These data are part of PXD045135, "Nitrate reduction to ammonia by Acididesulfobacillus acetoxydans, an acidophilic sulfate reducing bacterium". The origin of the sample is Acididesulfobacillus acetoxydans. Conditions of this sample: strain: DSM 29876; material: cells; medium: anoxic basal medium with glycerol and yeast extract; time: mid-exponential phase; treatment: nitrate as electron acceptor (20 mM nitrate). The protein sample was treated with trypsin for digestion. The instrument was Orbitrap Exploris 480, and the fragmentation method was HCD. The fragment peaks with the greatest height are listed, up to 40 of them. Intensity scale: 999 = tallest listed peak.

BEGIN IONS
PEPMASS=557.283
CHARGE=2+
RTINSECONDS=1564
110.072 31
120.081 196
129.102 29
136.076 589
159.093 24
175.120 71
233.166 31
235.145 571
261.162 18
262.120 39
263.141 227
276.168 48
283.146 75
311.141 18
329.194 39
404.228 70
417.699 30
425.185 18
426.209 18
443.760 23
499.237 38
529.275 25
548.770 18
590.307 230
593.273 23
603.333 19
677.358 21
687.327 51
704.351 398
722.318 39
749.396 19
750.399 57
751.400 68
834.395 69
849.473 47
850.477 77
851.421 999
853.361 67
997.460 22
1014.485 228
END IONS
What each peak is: 120.081 (imm(F)), 136.076 (imm(Y)), 159.093 (imm(W)), 175.120 (y1), 235.145 (a2), 262.120 (internal FN), 263.141 (b2), 276.168 (y2), 283.146 (internal YF-CO), 311.141 (internal YF), 404.228 (y3), 417.699 (y6-NH3++), 425.185 (internal YFN), 426.209 (y6++), 499.237 (y7-NH3++), 548.770 (prec-NH3++), 590.307 (y4), 687.327 (y5-NH3), 704.351 (y5), 834.395 (y6-NH3), 851.421 (y6), 997.460 (y7-NH3), 1014.485 (y7)
Match: VYFNWQTR (99%)
Matched intensity: 86% | Order not shown by the fragments: none